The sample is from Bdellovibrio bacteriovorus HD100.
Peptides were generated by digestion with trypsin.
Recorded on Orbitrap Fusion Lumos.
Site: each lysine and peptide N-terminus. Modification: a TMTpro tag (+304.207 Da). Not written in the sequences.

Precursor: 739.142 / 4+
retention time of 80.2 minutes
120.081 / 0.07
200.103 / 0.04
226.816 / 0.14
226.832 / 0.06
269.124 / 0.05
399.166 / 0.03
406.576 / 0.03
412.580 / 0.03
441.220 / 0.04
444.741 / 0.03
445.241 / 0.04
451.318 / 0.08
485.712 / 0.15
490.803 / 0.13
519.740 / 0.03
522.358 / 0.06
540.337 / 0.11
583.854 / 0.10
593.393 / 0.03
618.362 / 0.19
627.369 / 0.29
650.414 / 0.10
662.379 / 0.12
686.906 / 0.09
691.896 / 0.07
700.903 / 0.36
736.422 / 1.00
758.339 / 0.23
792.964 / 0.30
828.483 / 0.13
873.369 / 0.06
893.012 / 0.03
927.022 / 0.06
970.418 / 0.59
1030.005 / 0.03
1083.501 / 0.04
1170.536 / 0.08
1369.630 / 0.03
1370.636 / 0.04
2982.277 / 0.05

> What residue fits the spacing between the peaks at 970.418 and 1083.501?
A residue mass of 113.084, that of leucine or isoleucine (L/I), matches the observed gap of 113.083.

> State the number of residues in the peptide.
Residue count: 20.

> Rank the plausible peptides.
EKNVSSFAIAQSIPDWMHER
ID confidence: 98%

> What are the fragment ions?
b8^2 = 736.42; y7 = 970.42; b7^2 = 700.90; b9^2 = 792.96; b6^2 = 627.37; y5 = 758.34; b6-18^2 = 618.36; y7^2 = 485.71; b10^2 = 828.48; b3^2 = 490.80; b4^2 = 540.34; b5^2 = 583.85; y9 = 1170.54; imm F = 120.08; b7-18^2 = 691.90; b12-18^2 = 927.02; y6 = 873.37; y3 = 441.22; y8 = 1083.50; int AQ = 200.10; y11 M+1 = 1370.64; y11 = 1369.63; int PDW = 399.17

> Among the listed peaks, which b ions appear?
b3, b4, b5, b6, b7, b8, b9 and b10.